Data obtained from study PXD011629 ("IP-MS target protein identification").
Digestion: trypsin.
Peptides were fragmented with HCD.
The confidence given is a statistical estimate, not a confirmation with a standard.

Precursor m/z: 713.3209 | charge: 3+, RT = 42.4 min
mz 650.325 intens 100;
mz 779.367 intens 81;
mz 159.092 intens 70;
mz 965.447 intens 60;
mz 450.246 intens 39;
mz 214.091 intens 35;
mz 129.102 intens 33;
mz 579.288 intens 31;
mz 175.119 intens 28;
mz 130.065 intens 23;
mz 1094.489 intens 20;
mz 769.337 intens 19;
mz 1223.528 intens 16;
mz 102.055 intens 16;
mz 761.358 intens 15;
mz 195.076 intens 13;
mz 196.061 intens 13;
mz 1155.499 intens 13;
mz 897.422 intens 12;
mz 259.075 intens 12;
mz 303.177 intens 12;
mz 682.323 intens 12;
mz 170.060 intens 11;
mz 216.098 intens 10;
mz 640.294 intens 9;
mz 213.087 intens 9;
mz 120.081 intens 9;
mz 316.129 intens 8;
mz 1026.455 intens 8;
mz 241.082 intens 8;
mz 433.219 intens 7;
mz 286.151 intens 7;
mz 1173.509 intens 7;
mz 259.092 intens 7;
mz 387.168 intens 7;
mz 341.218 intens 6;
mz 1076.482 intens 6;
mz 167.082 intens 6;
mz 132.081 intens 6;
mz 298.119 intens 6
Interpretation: EM[Oxidation]KPPTSQEEWEAEFQR
Posterior probability: 99%
Modified residues: oxidation on M2 | Elemental formula: C92H136N24O33S | Precursor error: -0.6 ppm | Explained intensity: 78% | Bonds covered: 9 of 16 | Protein's organism: Homo sapiens | Measured neutral mass: 2136.941 Da
Fragment ions:
a1	102.055
immonium F	120.081
immonium W	159.092
y1	175.119
b2-CH4SO	213.087
SQ internal	216.098
EE-H2O internal	241.082
b2-H2O	259.075
EE internal	259.092
y2-NH3	286.151
EW-H2O internal	298.119
y2	303.177
EW internal	316.129
b3-H2O	387.168
y3-NH3	433.219
y3	450.246
y4	579.288
PPTSQE internal	640.294
y5	650.325
b6-H2O	682.323
y6-H2O	761.358
y6	779.367
y7	965.447
b9-H2O	1026.455
y8-H2O	1076.482
y8	1094.489
b10-H2O	1155.499
b10	1173.509
y9	1223.528